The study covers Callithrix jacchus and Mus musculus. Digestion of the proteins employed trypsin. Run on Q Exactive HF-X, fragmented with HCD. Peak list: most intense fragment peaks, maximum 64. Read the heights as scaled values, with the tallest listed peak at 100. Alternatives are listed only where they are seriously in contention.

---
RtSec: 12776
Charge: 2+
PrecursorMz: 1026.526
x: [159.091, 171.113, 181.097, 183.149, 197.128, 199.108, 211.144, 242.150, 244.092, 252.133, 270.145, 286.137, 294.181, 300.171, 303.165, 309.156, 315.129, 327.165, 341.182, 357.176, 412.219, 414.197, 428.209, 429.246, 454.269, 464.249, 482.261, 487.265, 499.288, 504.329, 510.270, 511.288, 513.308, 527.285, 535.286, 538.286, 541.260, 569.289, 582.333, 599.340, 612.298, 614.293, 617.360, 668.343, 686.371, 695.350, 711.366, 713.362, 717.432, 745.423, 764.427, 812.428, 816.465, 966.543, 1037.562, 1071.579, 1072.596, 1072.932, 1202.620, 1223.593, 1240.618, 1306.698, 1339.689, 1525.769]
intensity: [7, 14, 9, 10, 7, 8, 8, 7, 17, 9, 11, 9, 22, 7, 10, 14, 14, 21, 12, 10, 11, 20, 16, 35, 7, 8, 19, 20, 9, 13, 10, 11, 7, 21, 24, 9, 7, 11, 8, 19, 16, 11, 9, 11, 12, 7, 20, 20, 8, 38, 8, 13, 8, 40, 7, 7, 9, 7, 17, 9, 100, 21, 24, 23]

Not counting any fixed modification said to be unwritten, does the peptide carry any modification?
No, none to report.

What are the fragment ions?
617.36 [y5] | 764.43 [y6 +F] | 1240.62 [y10] | 1339.69 [y11 +V] | 1525.77 [y12 +W] | 171.11 [b2 +VA] | 286.14 [b3 +D] | 414.20 [b4 +Q] | 527.29 [b5 +L] | 713.36 [b6 +W] | 812.43 [b7 +V] | 1223.59 [y10-NH3] | 612.30 [y10-NH3++] | 695.35 [b6-H2O] | 499.29 [a5] | 315.13 [internal-ADQ] | 357.18 [internal-DQL] | 159.09 [imm. W]

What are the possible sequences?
{"VADQLWVPDTYFLNDKK": "99%"}

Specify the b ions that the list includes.
b2, b3, b4, b5, b6 and b7.

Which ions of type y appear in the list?
y5, y6, y10, y11 and y12.